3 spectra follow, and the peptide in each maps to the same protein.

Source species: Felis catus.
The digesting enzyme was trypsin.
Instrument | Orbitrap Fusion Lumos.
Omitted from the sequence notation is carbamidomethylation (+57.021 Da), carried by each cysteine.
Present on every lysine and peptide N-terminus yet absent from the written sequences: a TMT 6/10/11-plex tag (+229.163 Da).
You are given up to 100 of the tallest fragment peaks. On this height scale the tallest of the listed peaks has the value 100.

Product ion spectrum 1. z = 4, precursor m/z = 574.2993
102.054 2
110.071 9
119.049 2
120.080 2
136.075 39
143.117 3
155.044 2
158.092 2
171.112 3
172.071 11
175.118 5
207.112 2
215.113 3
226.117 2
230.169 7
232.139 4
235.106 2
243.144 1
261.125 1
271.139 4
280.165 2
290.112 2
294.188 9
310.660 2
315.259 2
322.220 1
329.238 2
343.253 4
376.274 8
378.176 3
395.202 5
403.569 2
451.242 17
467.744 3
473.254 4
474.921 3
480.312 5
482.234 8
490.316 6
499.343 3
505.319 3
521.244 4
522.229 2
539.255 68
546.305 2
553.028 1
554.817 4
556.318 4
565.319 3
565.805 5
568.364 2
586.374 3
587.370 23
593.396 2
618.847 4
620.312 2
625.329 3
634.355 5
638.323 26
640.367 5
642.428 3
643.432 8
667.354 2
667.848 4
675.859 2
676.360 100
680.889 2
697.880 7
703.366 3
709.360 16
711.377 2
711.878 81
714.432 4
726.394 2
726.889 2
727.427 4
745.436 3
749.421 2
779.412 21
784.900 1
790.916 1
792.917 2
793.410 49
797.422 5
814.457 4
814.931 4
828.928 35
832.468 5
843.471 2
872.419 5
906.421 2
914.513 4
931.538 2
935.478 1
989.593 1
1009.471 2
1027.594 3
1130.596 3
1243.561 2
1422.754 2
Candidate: LHITREEQDAYAVGSYGR - 99%
Annotation:
  175.12 y1
  232.14 y2
  395.20 y3
  482.23 y4
  539.26 y5
  638.32 y6
  709.36 y7
  872.42 y8
  343.25 b1
  480.31 b2
  593.40 b3
  554.82 b7 2+
  618.85 b8 2+
  676.36 b9 2+
  451.24 b9 3+
  1422.75 b10
  711.88 b10 2+
  474.92 b10 3+
  793.41 b11 2+
  828.93 b12 2+
  158.09 y1-NH3
  215.11 y2-NH3
  378.18 y3-NH3
  521.24 y5-H2O
  522.23 y5-NH3
  261.13 y5-H2O 2+
  620.31 y6-H2O
  310.66 y6-H2O 2+
  546.31 b7-NH3 2+
  667.35 b9-H2O 2+
  667.85 b9-NH3 2+
  703.37 b10-NH3 2+
  784.90 b11-NH3 2+
  315.26 a1
  143.12 AV-CO internal
  171.11 AV internal
  207.11 AY-CO internal
  235.11 AY internal
  102.05 imm. E
  110.07 imm. H
  136.08 imm. Y
  230.17 tag ion
Probably co-isolated: VLGSQEALHPVHYEEK (4+), giving y1 376.27, b3 499.34, y2 505.32, b4 586.37, y3 634.36, b5 714.43, y4 797.42, b6 843.47, b7 914.51, b8 1027.59, y7 1130.60

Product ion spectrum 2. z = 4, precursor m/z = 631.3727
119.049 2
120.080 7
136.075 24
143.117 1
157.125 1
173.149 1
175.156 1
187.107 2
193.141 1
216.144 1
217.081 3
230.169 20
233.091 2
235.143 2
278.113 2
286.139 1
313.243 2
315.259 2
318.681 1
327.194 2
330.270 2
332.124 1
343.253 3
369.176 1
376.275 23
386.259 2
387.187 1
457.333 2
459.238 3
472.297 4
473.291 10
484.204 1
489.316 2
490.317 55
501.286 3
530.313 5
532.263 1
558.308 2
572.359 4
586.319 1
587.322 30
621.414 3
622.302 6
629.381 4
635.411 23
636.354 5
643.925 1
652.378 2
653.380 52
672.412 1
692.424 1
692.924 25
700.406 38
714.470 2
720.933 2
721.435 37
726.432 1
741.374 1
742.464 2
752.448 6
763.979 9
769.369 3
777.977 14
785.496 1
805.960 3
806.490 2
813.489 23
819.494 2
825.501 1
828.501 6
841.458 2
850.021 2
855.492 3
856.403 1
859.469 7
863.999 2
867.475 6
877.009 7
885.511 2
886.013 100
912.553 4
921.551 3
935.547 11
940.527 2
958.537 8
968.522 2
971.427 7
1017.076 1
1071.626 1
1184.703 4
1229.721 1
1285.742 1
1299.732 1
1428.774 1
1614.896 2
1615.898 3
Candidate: LEDLIVKDGLTDVYNK - 99%
Annotation:
  376.28 y1
  490.32 y2
  653.38 y3
  327.19 y3 2+
  752.45 y4
  867.48 y5
  968.52 y6
  805.96 y10 2+
  855.49 y11 2+
  343.25 b1
  472.30 b2
  587.32 b3
  700.41 b4
  813.49 b5
  912.55 b6
  635.41 b7 2+
  692.92 b8 2+
  721.44 b9 2+
  777.98 b10 2+
  828.50 b11 2+
  886.01 b12 2+
  935.55 b13 2+
  1017.08 b14 2+
  473.29 y2-NH3
  636.35 y3-NH3
  318.68 y3-NH3 2+
  819.49 b11-H2O 2+
  877.01 b12-H2O 2+
  315.26 a1
  672.41 a4
  785.50 a5
  217.08 TD internal
  278.11 YN internal
  286.14 DGL internal
  387.19 DGLT internal
  457.33 VK internal
  530.31 KDG internal
  572.36 VKD internal
  629.38 VKDG internal
  136.08 imm. Y
  230.17 tag ion

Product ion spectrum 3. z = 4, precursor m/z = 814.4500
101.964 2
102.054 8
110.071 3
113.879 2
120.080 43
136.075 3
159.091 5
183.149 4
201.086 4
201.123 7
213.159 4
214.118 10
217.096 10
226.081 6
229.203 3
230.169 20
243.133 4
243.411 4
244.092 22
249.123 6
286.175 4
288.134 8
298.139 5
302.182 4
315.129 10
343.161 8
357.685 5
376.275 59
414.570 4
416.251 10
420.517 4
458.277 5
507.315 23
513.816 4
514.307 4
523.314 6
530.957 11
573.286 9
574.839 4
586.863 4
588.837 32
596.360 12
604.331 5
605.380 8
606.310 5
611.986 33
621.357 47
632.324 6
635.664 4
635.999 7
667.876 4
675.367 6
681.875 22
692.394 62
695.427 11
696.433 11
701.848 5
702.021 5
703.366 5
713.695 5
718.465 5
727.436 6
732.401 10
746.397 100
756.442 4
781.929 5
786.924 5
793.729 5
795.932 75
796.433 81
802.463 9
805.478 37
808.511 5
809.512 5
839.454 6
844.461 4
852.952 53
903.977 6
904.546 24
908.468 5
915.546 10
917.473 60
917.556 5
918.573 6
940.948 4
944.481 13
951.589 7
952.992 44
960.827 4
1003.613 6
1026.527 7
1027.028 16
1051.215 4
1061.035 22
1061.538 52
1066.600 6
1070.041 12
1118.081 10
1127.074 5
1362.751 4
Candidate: KEDITMWEVNEAFSLVVLANMK - 99%
Annotation:
  376.28 y1
  507.32 y2
  621.36 y3
  692.39 y4
  805.48 y5
  904.55 y6
  1003.61 y7
  416.25 b3 2+
  523.31 b5 2+
  588.84 b6 2+
  1362.75 b7
  681.88 b7 2+
  746.40 b8 2+
  795.93 b9 2+
  852.95 b10 2+
  917.47 b11 2+
  952.99 b12 2+
  1026.53 b13 2+
  1070.04 b14 2+
  604.33 y3-NH3
  675.37 y4-NH3
  514.31 b5-H2O 2+
  786.92 b9-H2O 2+
  908.47 b11-H2O 2+
  944.48 b12-NH3 2+
  1061.04 b14-H2O 2+
  1061.54 b14-NH3 2+
  201.09 EA internal
  201.12 SL internal
  213.16 LV internal
  214.12 VN internal
  226.08 NE-H2O internal
  244.09 NE internal
  315.13 NEA internal
  343.16 EVN internal
  102.05 imm. E
  120.08 imm. F
  159.09 imm. W
  230.17 tag ion
  796.43 b9 2+ 13C
  1027.03 b13 2+ 13C

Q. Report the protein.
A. Acetyl-CoA acetyltransferase, mitochondrial (ACAT1, A0ABI7XE45).

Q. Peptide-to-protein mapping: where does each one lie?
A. LEDLIVKDGLTDVYNK (175-190), LHITREEQDAYAVGSYGR (204-221), KEDITMWEVNEAFSLVVLANMK (344-365).

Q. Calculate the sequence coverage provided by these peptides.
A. Of the 427 residues in the protein, the peptides cover 56, or 13%.